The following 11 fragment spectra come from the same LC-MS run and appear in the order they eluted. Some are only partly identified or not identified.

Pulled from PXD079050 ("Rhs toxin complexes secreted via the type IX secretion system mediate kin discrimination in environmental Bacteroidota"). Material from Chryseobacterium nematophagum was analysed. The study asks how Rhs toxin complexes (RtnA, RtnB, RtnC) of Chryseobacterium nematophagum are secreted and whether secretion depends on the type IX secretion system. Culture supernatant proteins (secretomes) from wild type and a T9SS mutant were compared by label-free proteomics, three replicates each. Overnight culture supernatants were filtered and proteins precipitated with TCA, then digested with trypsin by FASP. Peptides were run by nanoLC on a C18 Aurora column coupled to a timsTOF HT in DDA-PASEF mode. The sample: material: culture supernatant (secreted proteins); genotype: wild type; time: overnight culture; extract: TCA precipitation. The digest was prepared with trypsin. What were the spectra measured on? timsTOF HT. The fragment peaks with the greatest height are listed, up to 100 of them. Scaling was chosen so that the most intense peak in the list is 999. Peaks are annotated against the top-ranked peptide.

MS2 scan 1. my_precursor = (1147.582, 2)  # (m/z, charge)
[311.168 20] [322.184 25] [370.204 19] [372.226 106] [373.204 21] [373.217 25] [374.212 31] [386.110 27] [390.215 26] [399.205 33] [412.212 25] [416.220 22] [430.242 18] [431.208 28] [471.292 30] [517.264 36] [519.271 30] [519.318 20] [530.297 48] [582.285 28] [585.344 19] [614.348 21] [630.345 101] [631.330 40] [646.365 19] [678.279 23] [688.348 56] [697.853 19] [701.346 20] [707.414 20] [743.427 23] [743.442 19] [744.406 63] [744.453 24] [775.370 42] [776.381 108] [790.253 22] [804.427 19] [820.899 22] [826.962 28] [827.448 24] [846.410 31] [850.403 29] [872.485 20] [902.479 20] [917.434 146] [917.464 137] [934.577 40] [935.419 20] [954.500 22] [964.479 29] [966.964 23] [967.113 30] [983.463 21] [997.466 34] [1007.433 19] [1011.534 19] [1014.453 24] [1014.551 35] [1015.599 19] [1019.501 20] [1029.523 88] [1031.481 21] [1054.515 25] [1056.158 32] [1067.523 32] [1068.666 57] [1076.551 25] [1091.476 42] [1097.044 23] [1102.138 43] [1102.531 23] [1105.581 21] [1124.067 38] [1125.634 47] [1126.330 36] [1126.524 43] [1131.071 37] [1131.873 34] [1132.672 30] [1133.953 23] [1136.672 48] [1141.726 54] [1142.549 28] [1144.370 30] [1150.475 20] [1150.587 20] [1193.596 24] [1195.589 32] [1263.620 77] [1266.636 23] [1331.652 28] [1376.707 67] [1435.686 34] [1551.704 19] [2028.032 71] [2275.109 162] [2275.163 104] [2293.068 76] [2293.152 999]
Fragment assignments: no assignments
ID: unknown
Some peaks fit a peptide that may have been co-isolated: ITSQVTLNGNAYIAASGC[+57.0215]VPQK, 2+, precursor 1146.59. Ions: 372.226 (y3), 471.292 (y4), 630.345 (b6), 688.348 (y6), 743.427 (b7), 846.410 (y8), 1193.596 (y11)

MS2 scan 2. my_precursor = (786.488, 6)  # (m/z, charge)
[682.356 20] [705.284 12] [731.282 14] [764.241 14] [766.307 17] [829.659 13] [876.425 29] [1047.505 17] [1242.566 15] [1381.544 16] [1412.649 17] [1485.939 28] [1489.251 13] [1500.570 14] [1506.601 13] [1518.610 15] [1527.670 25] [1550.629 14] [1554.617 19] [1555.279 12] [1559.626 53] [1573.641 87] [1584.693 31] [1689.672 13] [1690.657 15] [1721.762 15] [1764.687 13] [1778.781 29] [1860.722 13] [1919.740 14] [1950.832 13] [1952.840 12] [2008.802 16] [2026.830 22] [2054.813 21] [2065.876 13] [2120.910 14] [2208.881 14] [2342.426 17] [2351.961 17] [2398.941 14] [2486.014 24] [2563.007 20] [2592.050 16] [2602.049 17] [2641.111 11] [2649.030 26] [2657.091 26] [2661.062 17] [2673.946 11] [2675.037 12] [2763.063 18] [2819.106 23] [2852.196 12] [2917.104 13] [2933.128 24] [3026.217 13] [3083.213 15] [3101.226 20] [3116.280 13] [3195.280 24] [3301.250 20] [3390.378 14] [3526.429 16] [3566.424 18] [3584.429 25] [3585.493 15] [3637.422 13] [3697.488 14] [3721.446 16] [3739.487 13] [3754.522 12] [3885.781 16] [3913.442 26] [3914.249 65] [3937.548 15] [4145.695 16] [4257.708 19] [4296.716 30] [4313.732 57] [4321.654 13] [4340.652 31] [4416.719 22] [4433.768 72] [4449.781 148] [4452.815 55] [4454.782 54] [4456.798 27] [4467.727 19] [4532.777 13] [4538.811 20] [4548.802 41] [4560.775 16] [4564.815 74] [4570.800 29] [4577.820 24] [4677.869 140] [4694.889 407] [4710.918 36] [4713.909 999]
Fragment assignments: no assignments
ID: unassigned

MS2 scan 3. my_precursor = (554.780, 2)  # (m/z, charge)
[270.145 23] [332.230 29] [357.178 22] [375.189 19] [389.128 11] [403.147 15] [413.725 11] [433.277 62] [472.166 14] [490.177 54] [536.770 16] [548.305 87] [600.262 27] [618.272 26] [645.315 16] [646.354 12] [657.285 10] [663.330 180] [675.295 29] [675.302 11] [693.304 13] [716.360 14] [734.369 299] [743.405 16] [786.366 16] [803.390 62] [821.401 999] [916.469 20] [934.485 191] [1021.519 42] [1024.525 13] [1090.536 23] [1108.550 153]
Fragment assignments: 270.145 (b3-H2O), 821.401 (y7), 934.485 (y8), 1021.519 (y9), 1108.550 (p)
ID: SSLINAMMNK
ID confidence: medium

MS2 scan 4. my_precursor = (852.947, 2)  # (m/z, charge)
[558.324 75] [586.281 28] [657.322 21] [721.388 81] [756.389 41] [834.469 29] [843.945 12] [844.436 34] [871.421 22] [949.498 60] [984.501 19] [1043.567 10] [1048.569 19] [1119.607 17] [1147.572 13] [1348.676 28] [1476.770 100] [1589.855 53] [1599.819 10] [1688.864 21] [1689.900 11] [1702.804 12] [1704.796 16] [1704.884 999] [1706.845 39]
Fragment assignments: no assignments
ID: no peptide assigned
Some peaks fit a peptide that may have been co-isolated: NLKNDAVDIYPSQVK, 2+, precursor 852.45. Ions: 558.324 (y5), 721.388 (y6), 834.469 (y7), 949.498 (y8), 1048.569 (y9), 1119.607 (y10), 1348.676 (y12), 1476.770 (y13), 1589.855 (y14)

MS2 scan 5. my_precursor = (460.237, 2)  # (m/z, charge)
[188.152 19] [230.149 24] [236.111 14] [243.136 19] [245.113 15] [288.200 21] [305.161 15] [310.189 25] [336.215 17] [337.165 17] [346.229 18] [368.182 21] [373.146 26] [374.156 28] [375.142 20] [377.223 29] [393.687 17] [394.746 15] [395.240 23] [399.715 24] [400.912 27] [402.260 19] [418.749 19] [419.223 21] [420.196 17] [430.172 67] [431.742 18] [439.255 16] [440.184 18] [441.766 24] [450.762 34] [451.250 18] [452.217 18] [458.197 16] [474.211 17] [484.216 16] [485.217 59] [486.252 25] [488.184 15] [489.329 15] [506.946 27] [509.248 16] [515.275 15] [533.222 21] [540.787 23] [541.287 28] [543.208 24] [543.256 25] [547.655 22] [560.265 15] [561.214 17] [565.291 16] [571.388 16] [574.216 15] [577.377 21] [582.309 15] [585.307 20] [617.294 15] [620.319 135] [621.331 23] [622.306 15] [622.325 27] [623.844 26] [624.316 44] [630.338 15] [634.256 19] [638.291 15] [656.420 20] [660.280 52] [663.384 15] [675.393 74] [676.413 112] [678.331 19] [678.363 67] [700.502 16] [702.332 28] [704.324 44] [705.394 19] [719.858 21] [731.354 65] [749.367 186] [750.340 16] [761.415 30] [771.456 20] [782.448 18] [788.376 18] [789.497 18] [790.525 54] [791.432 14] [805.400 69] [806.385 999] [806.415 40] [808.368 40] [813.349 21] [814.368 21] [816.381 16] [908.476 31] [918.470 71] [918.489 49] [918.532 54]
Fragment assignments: no assignments
ID: no confident match

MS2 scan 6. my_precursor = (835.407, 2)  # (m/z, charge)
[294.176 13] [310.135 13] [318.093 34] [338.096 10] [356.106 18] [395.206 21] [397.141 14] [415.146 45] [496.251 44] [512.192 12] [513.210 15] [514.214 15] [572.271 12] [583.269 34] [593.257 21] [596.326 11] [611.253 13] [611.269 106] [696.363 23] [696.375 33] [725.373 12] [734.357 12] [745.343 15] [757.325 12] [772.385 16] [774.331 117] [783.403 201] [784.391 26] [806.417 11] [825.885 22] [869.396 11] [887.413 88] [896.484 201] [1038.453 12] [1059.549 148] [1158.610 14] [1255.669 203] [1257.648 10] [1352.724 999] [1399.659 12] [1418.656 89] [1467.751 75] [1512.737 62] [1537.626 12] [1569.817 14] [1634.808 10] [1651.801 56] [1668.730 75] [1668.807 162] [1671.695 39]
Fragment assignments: no assignments
ID: no confident match

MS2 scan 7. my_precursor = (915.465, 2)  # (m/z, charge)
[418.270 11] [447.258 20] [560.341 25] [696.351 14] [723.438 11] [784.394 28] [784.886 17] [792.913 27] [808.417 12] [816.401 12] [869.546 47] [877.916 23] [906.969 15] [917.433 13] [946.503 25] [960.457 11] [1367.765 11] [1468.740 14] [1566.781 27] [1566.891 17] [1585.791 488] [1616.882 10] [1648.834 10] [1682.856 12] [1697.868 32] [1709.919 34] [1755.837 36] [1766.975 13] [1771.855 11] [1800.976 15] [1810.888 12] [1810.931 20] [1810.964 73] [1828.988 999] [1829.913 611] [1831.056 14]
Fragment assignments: no assignments
ID: no reliable match

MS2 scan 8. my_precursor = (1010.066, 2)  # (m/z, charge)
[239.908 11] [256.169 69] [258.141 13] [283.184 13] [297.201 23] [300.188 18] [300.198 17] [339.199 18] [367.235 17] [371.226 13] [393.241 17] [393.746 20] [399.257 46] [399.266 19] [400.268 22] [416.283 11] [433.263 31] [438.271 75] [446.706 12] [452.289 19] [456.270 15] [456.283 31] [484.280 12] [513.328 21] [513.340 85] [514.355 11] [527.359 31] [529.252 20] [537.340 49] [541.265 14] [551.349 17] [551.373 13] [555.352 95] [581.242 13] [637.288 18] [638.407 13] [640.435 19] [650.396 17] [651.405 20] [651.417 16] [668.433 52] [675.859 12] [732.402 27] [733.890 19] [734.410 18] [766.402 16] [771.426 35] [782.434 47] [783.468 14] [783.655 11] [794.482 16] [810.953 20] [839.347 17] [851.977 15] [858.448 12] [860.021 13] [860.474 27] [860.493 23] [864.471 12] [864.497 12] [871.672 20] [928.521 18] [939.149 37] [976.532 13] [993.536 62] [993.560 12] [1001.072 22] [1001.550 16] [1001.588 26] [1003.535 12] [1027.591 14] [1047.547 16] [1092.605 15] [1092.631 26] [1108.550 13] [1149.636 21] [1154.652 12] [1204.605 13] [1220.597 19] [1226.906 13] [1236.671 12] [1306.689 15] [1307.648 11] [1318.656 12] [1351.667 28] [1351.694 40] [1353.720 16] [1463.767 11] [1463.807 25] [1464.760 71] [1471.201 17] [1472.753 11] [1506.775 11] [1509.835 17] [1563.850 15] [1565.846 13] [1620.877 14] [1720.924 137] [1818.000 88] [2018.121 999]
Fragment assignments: no assignments
ID: unidentified
Some peaks fit a peptide that may have been co-isolated: TVVVGVLDSGVQVDHPGLVK, 2+, precursor 1009.57. Ions: 456.283 (b5), 513.340 (y5), 555.352 (b6), 650.396 (y6), 668.433 (b7), 864.497 (y8), 1818.000 (y18)

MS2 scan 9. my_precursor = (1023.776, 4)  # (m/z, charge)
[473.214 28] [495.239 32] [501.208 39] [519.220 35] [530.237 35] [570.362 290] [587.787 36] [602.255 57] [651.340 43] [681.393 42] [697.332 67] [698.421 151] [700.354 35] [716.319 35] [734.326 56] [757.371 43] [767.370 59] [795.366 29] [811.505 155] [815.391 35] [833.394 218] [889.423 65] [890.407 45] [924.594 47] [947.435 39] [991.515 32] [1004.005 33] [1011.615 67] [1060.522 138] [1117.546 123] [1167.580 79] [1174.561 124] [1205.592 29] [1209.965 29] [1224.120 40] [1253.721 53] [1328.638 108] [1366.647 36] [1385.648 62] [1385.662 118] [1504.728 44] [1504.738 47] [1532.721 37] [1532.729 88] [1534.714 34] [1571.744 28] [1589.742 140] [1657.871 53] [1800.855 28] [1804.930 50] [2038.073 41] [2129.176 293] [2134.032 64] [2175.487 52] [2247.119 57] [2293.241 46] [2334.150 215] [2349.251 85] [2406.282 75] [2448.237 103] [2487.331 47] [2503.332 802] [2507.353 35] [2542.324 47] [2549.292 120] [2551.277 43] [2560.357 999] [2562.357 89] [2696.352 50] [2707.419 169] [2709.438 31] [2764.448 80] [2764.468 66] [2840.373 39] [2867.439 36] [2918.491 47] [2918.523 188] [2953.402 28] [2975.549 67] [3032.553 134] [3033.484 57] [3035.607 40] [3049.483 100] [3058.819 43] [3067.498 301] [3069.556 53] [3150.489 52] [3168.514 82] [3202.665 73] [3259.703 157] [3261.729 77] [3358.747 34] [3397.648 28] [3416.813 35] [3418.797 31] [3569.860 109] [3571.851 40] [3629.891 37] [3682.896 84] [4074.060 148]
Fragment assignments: no assignments
ID: no reliable match

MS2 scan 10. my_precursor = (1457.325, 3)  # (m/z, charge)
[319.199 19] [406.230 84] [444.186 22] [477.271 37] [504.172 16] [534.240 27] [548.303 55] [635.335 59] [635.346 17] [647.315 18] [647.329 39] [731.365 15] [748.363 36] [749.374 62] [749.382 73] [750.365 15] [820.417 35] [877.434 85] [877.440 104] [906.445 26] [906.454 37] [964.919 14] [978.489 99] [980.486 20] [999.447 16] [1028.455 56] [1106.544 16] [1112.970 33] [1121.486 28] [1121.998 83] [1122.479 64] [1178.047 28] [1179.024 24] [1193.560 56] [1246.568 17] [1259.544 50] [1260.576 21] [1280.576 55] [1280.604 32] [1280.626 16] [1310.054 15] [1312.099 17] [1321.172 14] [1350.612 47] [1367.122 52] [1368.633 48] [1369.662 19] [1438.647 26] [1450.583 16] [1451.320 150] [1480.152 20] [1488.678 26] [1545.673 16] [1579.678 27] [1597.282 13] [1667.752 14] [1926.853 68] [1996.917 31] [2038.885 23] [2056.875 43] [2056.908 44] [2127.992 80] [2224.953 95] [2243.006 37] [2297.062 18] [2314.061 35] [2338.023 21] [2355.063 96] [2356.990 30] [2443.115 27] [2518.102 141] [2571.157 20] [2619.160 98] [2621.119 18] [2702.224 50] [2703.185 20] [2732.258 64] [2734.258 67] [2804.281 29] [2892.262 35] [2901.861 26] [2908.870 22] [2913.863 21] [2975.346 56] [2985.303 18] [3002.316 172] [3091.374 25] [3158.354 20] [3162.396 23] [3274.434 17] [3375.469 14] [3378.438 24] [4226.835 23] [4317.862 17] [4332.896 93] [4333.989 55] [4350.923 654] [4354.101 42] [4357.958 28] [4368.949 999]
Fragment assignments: no assignments
ID: no reliable match

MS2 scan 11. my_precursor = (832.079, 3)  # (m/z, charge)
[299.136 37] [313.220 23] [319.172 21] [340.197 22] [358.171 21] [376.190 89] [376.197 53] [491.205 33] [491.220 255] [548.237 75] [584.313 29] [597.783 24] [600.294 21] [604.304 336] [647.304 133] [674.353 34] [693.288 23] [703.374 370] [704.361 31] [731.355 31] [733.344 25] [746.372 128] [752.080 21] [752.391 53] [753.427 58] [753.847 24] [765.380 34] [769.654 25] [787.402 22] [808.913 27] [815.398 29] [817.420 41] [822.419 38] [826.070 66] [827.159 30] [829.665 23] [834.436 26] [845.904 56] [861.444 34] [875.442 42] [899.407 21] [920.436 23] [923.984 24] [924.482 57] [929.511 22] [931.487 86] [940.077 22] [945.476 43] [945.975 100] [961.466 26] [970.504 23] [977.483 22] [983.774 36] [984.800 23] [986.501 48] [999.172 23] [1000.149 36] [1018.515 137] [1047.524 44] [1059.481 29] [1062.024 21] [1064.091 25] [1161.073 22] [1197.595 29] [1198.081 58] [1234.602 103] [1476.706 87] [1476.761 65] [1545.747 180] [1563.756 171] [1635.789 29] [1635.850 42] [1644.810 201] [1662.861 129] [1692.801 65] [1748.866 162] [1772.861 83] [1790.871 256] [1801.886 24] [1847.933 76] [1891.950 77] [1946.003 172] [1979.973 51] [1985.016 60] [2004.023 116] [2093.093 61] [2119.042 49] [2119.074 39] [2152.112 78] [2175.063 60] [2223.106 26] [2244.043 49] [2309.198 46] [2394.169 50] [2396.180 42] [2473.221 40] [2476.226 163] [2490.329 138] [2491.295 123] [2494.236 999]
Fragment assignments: no assignments
ID: not identified
Some peaks fit a peptide that may have been co-isolated: VGDEFVVSSAKNIESVEVIDGSGR, 3+, precursor 831.75. Ions: 319.172 (y3), 376.197 (y4), 491.220 (y5), 548.237 (b5), 604.304 (y6), 647.304 (b6), 703.374 (y7), 746.372 (b7), 920.436 (b9), 931.487 (y9), 1018.515 (y10), 1790.871 (b17), 2093.093 (y20), 2394.169 (y23)